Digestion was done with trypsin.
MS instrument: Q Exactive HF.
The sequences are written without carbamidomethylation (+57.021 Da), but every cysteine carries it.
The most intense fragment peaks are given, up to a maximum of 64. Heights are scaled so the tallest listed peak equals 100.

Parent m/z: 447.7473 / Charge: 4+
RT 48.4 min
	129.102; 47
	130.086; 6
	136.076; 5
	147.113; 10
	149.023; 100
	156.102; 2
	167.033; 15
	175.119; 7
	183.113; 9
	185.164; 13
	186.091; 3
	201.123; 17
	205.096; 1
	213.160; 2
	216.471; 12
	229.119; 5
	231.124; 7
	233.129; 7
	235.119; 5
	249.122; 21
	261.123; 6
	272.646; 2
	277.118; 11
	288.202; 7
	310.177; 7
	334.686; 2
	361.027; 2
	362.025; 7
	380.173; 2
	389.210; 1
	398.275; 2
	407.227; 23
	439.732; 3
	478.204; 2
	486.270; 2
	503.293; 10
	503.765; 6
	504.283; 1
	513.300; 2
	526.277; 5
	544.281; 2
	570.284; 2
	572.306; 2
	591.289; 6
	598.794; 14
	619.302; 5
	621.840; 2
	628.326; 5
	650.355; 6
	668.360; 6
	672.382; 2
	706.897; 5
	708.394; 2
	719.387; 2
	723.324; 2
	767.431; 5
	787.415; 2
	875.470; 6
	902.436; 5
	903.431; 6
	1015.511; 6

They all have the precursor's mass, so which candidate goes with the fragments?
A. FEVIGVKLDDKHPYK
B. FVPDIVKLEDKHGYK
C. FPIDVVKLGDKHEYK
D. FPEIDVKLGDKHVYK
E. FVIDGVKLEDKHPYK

A, which is FEVIGVKLDDKHPYK. The matched b and y ions number 14 for A, 3 for B, 3 for C, 3 for D and 7 for E.

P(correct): 99%
Matched peaks: 129.102 (y_1-H2O), 407.227 (y_3), 249.122 (a_2), 277.118 (b_2), 147.113 (y_1), 310.177 (y_2), 650.355 (y_11++), 1015.511 (y_8), 130.086 (y_1-NH3), 526.277 (y_4-H2O), 902.436 (y_7), 706.897 (y_12++), 136.076 (Y immonium), 672.382 (y_5), 544.281 (y_4), 572.306 (y_9++), 398.275 (int. IGVK), 621.840 (y_10++), 272.646 (y_4++), 787.415 (y_6)